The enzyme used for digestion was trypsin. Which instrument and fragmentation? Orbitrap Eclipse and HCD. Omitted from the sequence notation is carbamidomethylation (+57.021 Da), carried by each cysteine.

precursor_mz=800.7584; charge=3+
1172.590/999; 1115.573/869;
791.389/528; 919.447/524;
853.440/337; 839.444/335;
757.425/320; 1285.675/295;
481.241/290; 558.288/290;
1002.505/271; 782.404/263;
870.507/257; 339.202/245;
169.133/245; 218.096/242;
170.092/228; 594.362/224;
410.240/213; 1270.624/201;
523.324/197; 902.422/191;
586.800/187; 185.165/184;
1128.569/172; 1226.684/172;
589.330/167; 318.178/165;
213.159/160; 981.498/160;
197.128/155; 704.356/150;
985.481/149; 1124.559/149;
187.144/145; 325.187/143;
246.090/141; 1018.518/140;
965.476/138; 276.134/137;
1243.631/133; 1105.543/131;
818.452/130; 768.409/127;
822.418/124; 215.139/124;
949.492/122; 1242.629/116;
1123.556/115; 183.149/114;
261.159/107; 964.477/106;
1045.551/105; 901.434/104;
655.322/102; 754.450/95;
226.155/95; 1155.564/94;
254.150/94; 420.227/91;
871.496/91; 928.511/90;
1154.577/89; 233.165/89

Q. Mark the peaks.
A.
169.133,internal PV-CO
197.128,internal PV
218.096,a2
246.090,b2
254.150,internal GPV
325.187,internal PVQ
339.202,internal PIQ
410.240,internal PIQA
523.324,internal PIQAI
558.288,y10++
586.800,y11++
589.330,y5
594.362,internal PIQAIA
655.322,b6
704.356,y6
768.409,b7
791.389,y7
822.418,b8-NH3
839.444,b8
901.434,y8-H2O
902.422,y8-NH3
919.447,y8
985.481,b9-NH3
1002.505,b9
1018.518,y9
1154.577,y11-H2O
1155.564,y11-NH3
1172.590,y11

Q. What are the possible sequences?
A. NMPIQAIAYLIGPVQSDNTQVK, 99%
Apparently also in the isolation window: ATTFRQIMSSFFQASTIYGNK, charge 3, m/z 800.07; its peaks: y3 318.178, y4 481.241, y7 782.404, b7 818.452, y8 853.440, b8 949.492, y9 981.498, b10 1123.556, y10 1128.569, b11 1270.624